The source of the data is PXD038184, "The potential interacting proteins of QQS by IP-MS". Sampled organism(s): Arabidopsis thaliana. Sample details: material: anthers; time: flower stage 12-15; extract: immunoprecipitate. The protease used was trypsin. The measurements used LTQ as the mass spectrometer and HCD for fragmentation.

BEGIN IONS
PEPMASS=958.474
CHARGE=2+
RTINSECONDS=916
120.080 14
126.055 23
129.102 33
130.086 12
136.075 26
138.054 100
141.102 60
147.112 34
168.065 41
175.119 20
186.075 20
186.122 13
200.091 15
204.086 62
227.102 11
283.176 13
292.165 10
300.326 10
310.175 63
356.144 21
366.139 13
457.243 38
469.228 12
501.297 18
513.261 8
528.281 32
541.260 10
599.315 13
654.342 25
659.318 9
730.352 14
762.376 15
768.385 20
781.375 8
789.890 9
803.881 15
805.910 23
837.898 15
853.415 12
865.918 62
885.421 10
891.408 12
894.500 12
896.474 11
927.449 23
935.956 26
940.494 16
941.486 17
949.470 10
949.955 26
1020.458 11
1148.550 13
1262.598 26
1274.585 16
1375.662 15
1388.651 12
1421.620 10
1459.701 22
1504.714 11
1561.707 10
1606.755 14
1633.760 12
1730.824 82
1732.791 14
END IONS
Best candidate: (+57.02)-KPEEINKEEYAAFYK [fair, 75%]; else K(+57.02)PEEINKEEYAAFYK [speculative, 10%]
Same sequence; the site is what is uncertain.
Neutral mass: 1914.933 Da
Peaks accounted for for the first candidate: imm. F at 120.08 | y1-H2O at 129.10 | y1-NH3 at 130.09 | imm. Y at 136.08 | y1 at 147.11 | b1 at 186.12 | internal-PE at 227.10 | b2 at 283.18 | y2-H2O at 292.17 | y2 at 310.18 | internal-PEE at 356.14 | y3 at 457.24 | internal-PEEI at 469.23 | b8(2+) at 513.26 | y4 at 528.28 | b4 at 541.26 | y5 at 599.32 | b5 at 654.34 | b10(2+) at 659.32 | b12(2+) at 730.35 | y6 at 762.38 | b6 at 768.39 | b13(2+) at 803.88 | y14(2+) at 865.92 | b14(2+) at 885.42 | y7 at 891.41 | b7 at 896.47 | precursor-H2O(2+) at 949.47 | precursor-NH3(2+) at 949.96 | y8 at 1020.46 | y9 at 1148.55 | y10 at 1262.60 | y11 at 1375.66 | b11 at 1388.65 | b12 at 1459.70 | y12 at 1504.71 | b13 at 1606.76 | y13 at 1633.76 | y14 at 1730.82